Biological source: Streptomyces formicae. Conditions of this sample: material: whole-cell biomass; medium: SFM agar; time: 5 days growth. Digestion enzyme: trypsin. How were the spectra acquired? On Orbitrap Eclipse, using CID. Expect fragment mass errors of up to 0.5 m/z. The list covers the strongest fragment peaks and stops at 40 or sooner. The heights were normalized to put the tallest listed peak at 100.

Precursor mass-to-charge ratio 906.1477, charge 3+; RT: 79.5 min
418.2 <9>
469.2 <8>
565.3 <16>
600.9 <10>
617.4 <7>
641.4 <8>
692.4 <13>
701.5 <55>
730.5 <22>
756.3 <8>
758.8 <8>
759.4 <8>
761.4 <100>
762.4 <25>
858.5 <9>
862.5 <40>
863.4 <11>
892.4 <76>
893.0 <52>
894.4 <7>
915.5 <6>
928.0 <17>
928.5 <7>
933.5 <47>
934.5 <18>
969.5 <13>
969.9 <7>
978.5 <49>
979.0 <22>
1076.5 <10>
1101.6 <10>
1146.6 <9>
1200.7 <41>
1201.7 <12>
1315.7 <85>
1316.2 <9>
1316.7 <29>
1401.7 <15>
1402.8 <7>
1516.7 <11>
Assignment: [+304.2071]-LQAIGADQVDPGTNVATPVFDGAR
Match confidence: confident, 99%
Other possibilities: nothing close
Mods: a TMTpro tag on the N-terminus | Formula: C112[13C]7H191N31[15N]2O39 | Precursor mass error: +2.2 ppm | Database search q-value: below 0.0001 | Species: Streptomyces formicae | Order not fixed by the main ion series: L1-A3, G5-A6, D7-Q8, P11-T13, N14-V15, P18-V19, D21-R24
What each peak is: 418.2 = y(4), 565.3 = y(5), 761.4 = y(7), 862.5 = y(8), 933.5 = y(9), 1146.6 = y(11), 1401.7 = y(14), 701.5 = y(14)++, 1516.7 = y(15), 758.8 = y(15)++, 617.4 = b(3), 730.5 = b(4), 858.5 = b(6), 1101.6 = b(8), 1200.7 = b(9), 600.9 = b(9)++, 1315.7 = b(10), 892.4 = b(15)++, 928.0 = b(16)++, 978.5 = b(17)++, 1076.5 = b(19)++, 915.5 = y(9)-H2O, 692.4 = y(14)-H2O++, 969.5 = b(17)-H2O++, 762.4 = y(7) isotope, 863.4 = y(8) isotope, 934.5 = y(9) isotope, 1201.7 = b(9) isotope, 1402.8 = y(14) isotope